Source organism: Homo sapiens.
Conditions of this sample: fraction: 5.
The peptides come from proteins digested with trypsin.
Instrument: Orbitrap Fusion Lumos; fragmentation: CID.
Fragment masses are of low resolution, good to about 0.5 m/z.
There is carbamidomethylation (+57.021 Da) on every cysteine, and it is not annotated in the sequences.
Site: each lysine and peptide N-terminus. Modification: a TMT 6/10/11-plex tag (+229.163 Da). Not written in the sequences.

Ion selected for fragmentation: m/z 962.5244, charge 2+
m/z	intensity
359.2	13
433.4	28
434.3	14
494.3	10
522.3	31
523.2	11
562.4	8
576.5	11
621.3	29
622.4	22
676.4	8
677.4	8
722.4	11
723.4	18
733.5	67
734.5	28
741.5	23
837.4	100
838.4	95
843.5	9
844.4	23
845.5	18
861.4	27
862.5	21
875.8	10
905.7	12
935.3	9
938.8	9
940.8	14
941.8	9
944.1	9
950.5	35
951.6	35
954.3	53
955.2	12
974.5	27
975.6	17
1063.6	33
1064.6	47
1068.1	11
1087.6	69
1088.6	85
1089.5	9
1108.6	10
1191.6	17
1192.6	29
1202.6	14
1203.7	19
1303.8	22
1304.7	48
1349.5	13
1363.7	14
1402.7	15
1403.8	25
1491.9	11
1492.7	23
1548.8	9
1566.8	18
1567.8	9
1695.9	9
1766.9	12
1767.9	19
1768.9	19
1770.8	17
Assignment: EYVTDLLQGNEGK (firm)
Calculated monoisotopic mass: 1923.0355 Da
Explained intensity: 44%
Bond coverage: 12 of 12
Source protein: Activating signal cointegrator 1 (TRIP4, Q15650)
Species: Homo sapiens
Measured neutral mass: 1923.034 Da
Peak annotations:
359.2	13	b1
433.4	28	y2
434.3	14	?
494.3	10	a2
522.3	31	b2
523.2	11	b2 isotope
562.4	8	y3
576.5	11	?
621.3	29	b3
622.4	22	?
676.4	8	y4
677.4	8	?
722.4	11	b4
723.4	18	?
733.5	67	y5
734.5	28	y5 isotope
741.5	23	?
837.4	100	b5
838.4	95	?
843.5	9	y6-H2O
844.4	23	y6-NH3
845.5	18	?
861.4	27	y6
862.5	21	?
875.8	10	?
905.7	12	?
935.3	9	?
938.8	9	?
940.8	14	?
941.8	9	?
944.1	9	?
950.5	35	b6
951.6	35	?
954.3	53	?
955.2	12	?
974.5	27	y7
975.6	17	y7 isotope
1063.6	33	b7
1064.6	47	?
1068.1	11	?
1087.6	69	y8
1088.6	85	?
1089.5	9	?
1108.6	10	?
1191.6	17	b8
1192.6	29	?
1202.6	14	y9
1203.7	19	?
1303.8	22	y10
1304.7	48	?
1349.5	13	?
1363.7	14	?
1402.7	15	y11
1403.8	25	?
1491.9	11	b11
1492.7	23	?
1548.8	9	b12
1566.8	18	?
1567.8	9	?
1695.9	9	?
1766.9	12	?
1767.9	19	?
1768.9	19	?
1770.8	17	?